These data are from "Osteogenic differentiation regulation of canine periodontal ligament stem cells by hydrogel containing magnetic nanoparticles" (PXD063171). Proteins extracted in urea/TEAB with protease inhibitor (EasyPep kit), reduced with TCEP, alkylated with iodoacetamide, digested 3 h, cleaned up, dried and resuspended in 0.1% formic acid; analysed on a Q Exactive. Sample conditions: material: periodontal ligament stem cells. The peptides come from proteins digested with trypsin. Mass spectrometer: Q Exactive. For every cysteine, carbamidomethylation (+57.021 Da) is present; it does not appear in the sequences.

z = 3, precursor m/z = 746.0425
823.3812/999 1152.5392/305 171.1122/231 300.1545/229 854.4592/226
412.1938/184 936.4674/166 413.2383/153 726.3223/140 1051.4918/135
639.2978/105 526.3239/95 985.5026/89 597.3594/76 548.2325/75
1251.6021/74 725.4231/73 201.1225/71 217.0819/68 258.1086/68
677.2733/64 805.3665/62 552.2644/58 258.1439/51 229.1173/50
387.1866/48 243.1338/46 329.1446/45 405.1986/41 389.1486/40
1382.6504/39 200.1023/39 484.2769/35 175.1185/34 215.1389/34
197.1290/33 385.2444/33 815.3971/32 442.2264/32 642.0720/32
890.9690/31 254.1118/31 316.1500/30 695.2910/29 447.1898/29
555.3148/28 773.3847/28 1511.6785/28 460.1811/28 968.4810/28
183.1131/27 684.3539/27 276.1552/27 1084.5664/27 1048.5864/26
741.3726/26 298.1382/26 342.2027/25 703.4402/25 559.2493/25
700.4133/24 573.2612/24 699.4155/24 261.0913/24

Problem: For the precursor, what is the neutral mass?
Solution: The calculation (m/z − 1.00728) × 3 returns 2235.106 Da.

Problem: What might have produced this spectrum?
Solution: AVEILAQEMVTDLPSSFEEK (confidence 99%)

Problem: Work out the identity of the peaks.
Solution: 276.1552 y2, 405.1986 y3, 552.2644 y4, 639.2978 y5, 726.3223 y6, 823.3812 y7, 412.1938 y7 2+, 936.4674 y8, 1051.4918 y9, 1152.5392 y10, 1251.6021 y11, 1382.6504 y12, 1511.6785 y13, 171.1122 b2, 300.1545 b3, 413.2383 b4, 526.3239 b5, 597.3594 b6, 725.4231 b7, 854.4592 b8, 985.5026 b9, 1084.5664 b10, 258.1439 y2-H2O, 387.1866 y3-H2O, 805.3665 y7-H2O, 968.4810 b9-NH3, 385.2444 a4, 183.1131 internal-VT-H2O, 200.1023 internal-AQ, 201.1225 internal-VT, 215.1389 internal-EI-CO, 217.0819 internal-TD, 229.1173 internal-VE, 243.1338 internal-EI, 258.1086 internal-QE, 261.0913 internal-EM, 298.1382 internal-VTD-H2O, 316.1500 internal-VTD, 329.1446 internal-AQE, 342.2027 internal-VEI, 389.1486 internal-QEM, 442.2264 internal-LAQE, 447.1898 internal-MVTD, 548.2325 internal-PSSFE, 677.2733 internal-PSSFEE

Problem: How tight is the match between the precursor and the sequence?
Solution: m/z calculated: 746.0400. Resulting error: +3.4 ppm.

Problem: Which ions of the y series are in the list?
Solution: y2, y3, y4, y5, y6, y7, y8, y9, y10, y11, y12 and y13.